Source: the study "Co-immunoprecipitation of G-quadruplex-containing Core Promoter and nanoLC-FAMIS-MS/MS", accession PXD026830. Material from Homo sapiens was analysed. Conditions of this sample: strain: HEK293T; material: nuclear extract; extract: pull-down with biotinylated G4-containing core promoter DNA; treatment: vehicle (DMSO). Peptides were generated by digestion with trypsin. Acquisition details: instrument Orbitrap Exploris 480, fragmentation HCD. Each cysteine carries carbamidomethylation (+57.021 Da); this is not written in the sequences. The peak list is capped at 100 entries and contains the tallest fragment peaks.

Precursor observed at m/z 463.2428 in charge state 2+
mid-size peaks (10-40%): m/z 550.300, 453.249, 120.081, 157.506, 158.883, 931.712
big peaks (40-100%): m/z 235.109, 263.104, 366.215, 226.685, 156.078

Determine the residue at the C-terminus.
Residue: histidine (H).

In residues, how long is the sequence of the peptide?
Residue count: 8.

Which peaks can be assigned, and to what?
156.08 y1, 366.22 y3, 453.25 y4, 550.30 y5, 263.10 b2, 235.11 a2, 120.08 F immonium

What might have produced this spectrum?
DFLPSPLH - almost certain

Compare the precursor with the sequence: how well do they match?
Computed m/z 463.2425, giving +0.6 ppm error.

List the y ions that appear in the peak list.
y1, y3, y4 and y5.